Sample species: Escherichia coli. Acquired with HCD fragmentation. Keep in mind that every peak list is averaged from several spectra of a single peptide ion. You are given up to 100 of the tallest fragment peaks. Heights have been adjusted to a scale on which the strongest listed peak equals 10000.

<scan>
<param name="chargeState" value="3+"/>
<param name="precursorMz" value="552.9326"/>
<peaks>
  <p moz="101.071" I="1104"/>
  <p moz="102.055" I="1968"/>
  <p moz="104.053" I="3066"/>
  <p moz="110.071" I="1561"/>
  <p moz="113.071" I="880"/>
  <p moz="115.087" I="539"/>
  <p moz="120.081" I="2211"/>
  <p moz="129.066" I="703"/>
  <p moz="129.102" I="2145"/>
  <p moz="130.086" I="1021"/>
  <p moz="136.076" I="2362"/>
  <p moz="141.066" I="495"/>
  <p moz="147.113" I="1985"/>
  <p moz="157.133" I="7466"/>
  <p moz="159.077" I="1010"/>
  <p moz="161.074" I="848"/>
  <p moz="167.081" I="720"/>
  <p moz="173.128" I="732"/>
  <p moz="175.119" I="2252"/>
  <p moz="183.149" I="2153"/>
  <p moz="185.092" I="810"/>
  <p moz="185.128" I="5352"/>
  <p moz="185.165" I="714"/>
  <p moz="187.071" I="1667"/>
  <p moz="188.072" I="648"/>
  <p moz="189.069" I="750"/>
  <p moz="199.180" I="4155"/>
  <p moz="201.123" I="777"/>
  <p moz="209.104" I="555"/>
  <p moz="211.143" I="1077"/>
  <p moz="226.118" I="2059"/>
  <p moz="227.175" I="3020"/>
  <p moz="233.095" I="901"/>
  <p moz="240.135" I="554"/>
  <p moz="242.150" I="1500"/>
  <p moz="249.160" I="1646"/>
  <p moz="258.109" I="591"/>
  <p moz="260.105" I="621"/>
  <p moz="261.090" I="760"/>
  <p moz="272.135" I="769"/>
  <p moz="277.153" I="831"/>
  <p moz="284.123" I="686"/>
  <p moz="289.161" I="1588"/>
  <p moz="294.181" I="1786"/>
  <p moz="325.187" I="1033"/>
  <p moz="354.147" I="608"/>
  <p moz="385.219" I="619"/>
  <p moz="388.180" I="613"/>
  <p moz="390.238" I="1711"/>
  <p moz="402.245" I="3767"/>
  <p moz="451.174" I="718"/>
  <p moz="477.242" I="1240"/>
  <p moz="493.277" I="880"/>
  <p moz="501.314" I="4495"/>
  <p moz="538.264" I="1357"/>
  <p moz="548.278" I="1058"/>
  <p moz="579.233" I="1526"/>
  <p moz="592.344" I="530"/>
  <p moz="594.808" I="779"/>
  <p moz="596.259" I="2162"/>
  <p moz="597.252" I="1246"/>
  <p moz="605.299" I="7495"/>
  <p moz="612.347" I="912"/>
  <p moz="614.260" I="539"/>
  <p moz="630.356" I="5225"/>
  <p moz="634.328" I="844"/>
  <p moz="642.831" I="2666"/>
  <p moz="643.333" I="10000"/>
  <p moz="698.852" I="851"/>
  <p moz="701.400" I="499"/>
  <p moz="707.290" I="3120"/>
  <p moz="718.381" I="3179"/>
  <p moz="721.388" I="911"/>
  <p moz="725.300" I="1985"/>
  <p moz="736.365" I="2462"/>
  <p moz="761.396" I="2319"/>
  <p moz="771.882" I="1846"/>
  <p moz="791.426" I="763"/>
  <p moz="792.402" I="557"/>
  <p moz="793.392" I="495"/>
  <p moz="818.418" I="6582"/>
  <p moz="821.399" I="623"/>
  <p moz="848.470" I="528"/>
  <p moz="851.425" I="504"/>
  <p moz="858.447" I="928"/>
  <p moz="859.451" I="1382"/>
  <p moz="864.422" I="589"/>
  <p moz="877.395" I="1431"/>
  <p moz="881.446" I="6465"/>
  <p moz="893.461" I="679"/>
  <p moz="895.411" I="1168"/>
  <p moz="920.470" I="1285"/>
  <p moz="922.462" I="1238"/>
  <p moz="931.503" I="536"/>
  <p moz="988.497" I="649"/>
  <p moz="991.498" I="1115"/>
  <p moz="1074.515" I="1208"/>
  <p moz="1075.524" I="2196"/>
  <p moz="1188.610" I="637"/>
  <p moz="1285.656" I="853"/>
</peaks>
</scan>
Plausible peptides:
  EMAHQQ(deam)IGMEVLNR | 0.98
Modifications: deamidation on Q6
Molecular formula: C68H113N21O23S2
Monoisotopic mass: 1655.7760 Da
Bonds covered: 10 of 13
Protein match: Translation initiation factor IF-3 (infC, P0A707)
Residues: 134-147
Taxon: Escherichia coli
Fragment annotation:
y1: 175.119
y2: 289.161
y3: 402.245
y4: 501.314
y5: 630.356
y6: 761.396
y7: 818.418
y8: 931.503
y10: 1188.610
y10^2+: 594.808
y12^2+: 698.852
b2: 261.090
y2-NH3: 272.135
y3-NH3: 385.219
y5-H2O: 612.347
b4-H2O: 451.174
b5-H2O: 579.233
a1: 102.055
a2: 233.095
immonium Q: 101.071
immonium M: 104.053
immonium H: 110.071